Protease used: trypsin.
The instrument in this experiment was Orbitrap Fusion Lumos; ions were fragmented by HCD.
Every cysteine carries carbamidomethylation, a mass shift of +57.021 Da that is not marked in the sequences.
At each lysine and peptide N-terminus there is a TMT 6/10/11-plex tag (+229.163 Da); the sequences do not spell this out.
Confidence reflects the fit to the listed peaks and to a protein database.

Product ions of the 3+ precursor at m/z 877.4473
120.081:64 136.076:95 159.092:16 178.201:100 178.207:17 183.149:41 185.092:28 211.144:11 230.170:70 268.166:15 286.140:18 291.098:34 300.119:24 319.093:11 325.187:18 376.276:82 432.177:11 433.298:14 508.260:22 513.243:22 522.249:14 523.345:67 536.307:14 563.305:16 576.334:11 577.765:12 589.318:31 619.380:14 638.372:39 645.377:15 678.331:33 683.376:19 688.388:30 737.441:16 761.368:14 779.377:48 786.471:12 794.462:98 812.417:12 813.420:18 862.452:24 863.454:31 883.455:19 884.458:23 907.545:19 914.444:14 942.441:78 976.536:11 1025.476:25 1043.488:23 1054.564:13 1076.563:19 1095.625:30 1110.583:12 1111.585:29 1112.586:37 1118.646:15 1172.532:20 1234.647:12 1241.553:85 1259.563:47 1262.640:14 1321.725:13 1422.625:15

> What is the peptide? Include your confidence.
FADDTYTESYISTIGVDFK - 99%

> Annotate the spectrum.
120.08 immonium F, 136.08 immonium Y, 230.17 cleaved tag, 376.28 y1, 523.35 y2, 563.31 b3, 638.37 y3, 678.33 b4, 737.44 y4, 761.37 b5-H2O, 779.38 b5, 794.46 y5, 907.55 y6, 914.44 a6, 942.44 b6, 1025.48 b7-H2O, 1043.49 b7, 1095.63 y8, 1172.53 b8, 1241.55 b9-H2O, 1259.56 b9, 1422.63 b10

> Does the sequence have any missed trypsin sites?
None were missed.

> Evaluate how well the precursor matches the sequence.
The calculated value is m/z 877.4474, and the resulting error is -0.2 ppm.

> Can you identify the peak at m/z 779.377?
Ion b5 is the peak at m/z 779.377: the first 5 residues (FADDT), charge 1+.

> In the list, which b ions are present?
b3, b4, b5, b6, b7, b8, b9 and b10.